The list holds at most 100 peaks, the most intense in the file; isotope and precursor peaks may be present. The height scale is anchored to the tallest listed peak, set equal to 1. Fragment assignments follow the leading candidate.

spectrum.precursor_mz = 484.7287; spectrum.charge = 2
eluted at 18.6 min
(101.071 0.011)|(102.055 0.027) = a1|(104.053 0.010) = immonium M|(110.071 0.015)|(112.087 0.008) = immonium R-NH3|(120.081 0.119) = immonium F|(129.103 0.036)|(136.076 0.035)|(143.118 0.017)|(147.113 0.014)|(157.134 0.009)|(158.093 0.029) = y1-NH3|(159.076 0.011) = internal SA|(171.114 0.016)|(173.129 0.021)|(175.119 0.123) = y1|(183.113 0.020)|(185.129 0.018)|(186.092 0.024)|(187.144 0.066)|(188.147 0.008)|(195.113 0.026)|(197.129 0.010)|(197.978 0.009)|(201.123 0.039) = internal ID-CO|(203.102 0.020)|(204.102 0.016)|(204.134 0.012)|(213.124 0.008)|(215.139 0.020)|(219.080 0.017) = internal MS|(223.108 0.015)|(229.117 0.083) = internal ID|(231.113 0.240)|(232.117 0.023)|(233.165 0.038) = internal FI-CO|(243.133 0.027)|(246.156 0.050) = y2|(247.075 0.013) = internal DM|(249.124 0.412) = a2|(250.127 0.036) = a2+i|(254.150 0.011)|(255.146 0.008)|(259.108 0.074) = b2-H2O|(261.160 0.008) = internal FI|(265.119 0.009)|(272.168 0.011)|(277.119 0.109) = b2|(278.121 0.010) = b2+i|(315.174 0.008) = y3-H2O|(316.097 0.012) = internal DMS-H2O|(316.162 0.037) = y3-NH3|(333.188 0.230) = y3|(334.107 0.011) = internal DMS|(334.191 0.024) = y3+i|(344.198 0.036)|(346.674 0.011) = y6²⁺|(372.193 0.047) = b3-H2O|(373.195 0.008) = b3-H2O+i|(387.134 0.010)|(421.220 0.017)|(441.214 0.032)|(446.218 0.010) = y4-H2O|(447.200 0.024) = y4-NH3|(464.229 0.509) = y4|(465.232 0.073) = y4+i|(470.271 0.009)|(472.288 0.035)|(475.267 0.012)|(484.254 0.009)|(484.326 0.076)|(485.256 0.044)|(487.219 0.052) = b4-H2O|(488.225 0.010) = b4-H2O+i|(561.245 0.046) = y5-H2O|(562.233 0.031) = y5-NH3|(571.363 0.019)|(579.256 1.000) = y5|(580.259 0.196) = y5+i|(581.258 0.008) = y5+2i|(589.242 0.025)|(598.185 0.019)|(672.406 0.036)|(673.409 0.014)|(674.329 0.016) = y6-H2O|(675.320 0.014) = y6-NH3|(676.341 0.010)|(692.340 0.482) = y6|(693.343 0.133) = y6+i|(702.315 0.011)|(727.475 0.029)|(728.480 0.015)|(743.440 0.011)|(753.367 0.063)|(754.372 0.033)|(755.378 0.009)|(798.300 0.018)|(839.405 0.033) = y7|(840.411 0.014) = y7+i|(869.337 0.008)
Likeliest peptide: EFIDMSAR
Chance of being right: 99%
Elemental formula: C41H65N11O14S
Calculated mass: 967.4433 Da
Precursor mass error: -0.5 ppm
Explained intensity: 76%
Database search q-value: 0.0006
Protein's organism: Vibrio cholerae
Observed mass: 967.443 Da
Order taken from the database: none

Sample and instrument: Organism: Vibrio cholerae O1 biovar El Tor str. N16961. Conditions of this sample: strain: N16961; material: membrane fraction; fraction: gel band 10. Digestion of the proteins employed trypsin. Instrument used: Orbitrap Fusion Lumos.